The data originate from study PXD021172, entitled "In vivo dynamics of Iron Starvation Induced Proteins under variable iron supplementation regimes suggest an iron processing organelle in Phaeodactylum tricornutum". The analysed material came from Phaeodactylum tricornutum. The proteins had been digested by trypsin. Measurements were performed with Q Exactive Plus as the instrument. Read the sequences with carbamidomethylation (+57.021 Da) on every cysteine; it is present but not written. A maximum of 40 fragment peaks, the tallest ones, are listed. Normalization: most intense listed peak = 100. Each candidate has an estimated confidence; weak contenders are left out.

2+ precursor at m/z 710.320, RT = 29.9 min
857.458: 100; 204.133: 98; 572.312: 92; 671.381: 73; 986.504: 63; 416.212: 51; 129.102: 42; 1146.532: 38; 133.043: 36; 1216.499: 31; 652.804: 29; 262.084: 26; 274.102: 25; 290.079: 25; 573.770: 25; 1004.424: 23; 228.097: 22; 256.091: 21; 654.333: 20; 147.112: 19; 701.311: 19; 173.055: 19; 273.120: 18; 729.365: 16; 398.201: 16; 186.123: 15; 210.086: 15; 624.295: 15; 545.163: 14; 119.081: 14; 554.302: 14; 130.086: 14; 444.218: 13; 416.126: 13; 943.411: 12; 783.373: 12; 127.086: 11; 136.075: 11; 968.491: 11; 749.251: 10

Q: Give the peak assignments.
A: 147.112 y1 +K; 204.133 y2 +G; 416.212 y4 +PD; 572.312 y5 +R; 671.381 y6 +V; 857.458 y7 +W; 986.504 y8 +E; 1146.532 y9 +C; 573.770 y9^2+; 624.295 y10^2+ +T; 652.804 y11^2+ +G; 173.055 b2 +N[Deamidated]G; 274.102 b3 +T; 749.251 b6 +CEW; 1004.424 b8 +VR; 1216.499 b10 +PD; 129.102 y1-H2O; 130.086 y1-NH3; 186.123 y2-H2O; 398.201 y4-H2O; 554.302 y5-H2O; 968.491 y8-H2O; 256.091 b3-H2O; 416.126 b4-H2O; 545.163 b5-H2O; 701.311 precursor-H2O^2+; 262.084 int. TC; 290.079 int. CE; 133.043 C(cam) immonium

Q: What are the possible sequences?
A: N[Deamidated]GTCEWVRPDGK
Reliability: 0.99
Other candidates: none in contention

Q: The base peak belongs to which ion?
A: The peak at m/z 857.458 is the ion y7, which here means the last 7 residues (WVRPDGK), charge 1+.

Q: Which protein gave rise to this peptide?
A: S-adenosylmethionine synthase (PHATRDRAFT_bd913, B7S466), residues 157 to 168.

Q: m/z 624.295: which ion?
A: The peak at m/z 624.295 belongs to y10^2+, i.e. the last 10 residues (TCEWVRPDGK), charge 2+.

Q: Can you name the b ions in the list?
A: b2, b3, b6, b8 and b10.